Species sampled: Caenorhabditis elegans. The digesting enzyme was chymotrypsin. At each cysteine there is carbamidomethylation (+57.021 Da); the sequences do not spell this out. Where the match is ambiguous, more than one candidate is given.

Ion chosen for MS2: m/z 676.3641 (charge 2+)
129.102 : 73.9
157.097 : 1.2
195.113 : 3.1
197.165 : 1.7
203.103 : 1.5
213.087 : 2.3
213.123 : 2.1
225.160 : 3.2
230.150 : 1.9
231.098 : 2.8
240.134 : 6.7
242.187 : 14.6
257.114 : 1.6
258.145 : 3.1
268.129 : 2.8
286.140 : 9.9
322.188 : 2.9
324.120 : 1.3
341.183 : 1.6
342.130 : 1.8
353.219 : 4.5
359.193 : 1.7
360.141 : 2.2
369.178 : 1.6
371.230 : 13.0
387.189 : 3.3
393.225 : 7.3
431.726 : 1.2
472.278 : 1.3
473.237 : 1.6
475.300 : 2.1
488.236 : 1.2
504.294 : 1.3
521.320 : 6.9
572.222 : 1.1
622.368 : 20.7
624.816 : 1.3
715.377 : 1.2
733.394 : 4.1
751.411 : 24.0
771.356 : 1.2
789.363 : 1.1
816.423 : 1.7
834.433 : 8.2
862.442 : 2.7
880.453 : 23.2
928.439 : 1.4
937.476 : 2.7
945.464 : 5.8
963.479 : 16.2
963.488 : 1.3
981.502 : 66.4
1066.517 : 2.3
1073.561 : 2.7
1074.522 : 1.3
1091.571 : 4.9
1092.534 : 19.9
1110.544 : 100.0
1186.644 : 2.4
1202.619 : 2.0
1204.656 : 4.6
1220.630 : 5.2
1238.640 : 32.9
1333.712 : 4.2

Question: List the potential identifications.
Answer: LKETEETKARF
Probability: 0.99

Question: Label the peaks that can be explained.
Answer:
203.10  ET-CO internal
213.09  ET-H2O internal
225.16  b2-NH3
230.15  TK internal
231.10  ET internal
240.13  KE-H2O internal
242.19  b2
258.15  KE internal
322.19  y2
341.18  KET-H2O internal
342.13  ETE-H2O internal
353.22  b3-H2O
359.19  KET internal
360.14  ETE internal
371.23  b3
393.23  y3
431.73  y7-H2O^2+
472.28  b4
488.24  KETE internal
504.29  y4-NH3
521.32  y4
622.37  y5
733.39  y6-H2O
751.41  y6
862.44  y7-H2O
880.45  y7
963.49  y8-H2O
981.50  y8
1092.53  y9-H2O
1110.54  y9
1186.64  b10
1220.63  y10-H2O
1238.64  y10

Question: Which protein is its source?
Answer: ATP synthase F(0) complex subunit B1, mitochondrial (asb-1, Q20053), residues 252 to 262.

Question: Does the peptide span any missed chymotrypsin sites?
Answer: Count: 1. Location: after L1.

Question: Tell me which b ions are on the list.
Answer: b2, b3, b4 and b10.

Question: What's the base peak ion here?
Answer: The ion y9 gives the peak at m/z 1110.544; it corresponds to the last 9 residues (ETEETKARF), charge 1+.